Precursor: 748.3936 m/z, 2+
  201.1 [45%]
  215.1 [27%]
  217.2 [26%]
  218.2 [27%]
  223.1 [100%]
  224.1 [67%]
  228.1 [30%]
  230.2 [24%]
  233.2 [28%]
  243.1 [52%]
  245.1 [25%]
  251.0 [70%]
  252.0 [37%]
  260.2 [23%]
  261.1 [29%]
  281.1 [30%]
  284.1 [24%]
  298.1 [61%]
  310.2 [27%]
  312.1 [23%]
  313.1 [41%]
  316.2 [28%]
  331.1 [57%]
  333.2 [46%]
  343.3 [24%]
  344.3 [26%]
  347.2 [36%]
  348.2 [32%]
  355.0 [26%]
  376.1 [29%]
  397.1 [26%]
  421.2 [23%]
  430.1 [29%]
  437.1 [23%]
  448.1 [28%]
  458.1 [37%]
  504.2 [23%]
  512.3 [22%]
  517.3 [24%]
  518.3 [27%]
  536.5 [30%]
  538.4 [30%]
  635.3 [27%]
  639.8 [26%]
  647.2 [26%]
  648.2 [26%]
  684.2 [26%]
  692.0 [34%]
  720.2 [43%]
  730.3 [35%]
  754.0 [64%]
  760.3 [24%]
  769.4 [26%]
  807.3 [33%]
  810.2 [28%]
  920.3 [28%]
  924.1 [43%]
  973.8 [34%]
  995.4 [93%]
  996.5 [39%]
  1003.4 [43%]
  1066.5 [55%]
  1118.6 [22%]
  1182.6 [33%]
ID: TTQVAPFVNVEYK
Match probability: 0.90
Other candidates: none close
Mods: none; Formula: C69H106N16O21; Theoretical neutral mass: 1494.7718 Da; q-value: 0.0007; Protein: Uncharacterized membrane protein YlbC (ylbC, O34586); Protein positions: 134-146; Taxon: Bacillus subtilis; Residues whose order the peaks leave open: P6-F7, V8-N9, V10-E11, Y12-K13
Identified fragments: 310.2 [y2]; 313.1 [b3-H2O]; 331.1 [b3]; 376.1 [y6 2+]; 421.2 [y3-H2O]; 430.1 [b4]; 538.4 [y4]; 635.3 [y5-NH3]; 647.2 [y11 2+]; 995.4 [y8]; 996.5 [y8 M+1]; 1066.5 [y9]

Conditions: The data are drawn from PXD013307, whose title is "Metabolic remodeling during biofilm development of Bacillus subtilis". Sample species: Bacillus subtilis subsp. subtilis NCIB 3610 = ATCC 6051 = DSM 10. Time-resolved study of metabolic remodeling during pellicle biofilm development in Bacillus subtilis, combining metabolomics, transcriptomics and proteomics. Biofilm cells were sampled at time points from 8 to 32 hours of growth; these runs are proteomic analyses of late biofilm time points. Recorded for this sample: strain: NCIB 3610; material: pellicle biofilm cells; time: 32 h. The enzyme used for digestion was trypsin. The method of fragmentation was HCD. Fragments were measured at unit resolution, so match them within 0.5 m/z.